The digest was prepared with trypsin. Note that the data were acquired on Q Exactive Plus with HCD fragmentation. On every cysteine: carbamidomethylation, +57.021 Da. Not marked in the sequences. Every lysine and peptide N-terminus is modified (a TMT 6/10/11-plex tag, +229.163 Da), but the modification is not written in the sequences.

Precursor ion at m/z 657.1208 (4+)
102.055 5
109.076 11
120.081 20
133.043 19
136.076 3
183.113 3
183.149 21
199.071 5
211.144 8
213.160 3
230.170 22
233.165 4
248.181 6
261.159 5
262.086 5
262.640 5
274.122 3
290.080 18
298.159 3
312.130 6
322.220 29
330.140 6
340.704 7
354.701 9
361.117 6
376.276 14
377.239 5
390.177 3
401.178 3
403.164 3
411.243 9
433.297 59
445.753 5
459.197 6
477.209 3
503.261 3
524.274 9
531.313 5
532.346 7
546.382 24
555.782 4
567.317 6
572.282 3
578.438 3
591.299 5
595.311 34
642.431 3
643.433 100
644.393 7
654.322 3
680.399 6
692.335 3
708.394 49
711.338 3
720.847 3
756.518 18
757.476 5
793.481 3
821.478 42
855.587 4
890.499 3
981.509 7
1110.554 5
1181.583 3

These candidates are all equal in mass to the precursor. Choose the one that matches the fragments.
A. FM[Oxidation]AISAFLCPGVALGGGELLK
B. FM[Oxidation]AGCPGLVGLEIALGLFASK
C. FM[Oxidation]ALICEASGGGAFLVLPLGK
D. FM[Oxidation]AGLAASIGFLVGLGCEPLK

C

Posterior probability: 0.90
Matched peaks: 102.055 (imm E); 120.081 (imm F); 133.043 (imm C(cam)); 183.149 (internal-LP-CO); 211.144 (internal-LP); 213.160 (internal-LV); 230.170 (cleaved tag); 233.165 (internal-FL-CO); 261.159 (internal-FL); 262.086 (internal-CE-CO); 274.122 (internal-IC); 290.080 (internal-CE); 322.220 (y4^2); 361.117 (internal-CEA); 376.276 (y1); 377.239 (b1); 403.164 (internal-ICE); 433.297 (y2); 524.274 (b2); 531.313 (b3-CH4SO); 546.382 (y3); 567.317 (a3); 595.311 (b3); 643.433 (y4); 644.393 (b4-CH4SO); 680.399 (a4); 708.394 (b4); 756.518 (y5); 757.476 (b5-CH4SO); 793.481 (a5); 821.478 (b5); 855.587 (y6); 981.509 (b6); 1110.554 (b7); 1181.583 (b8)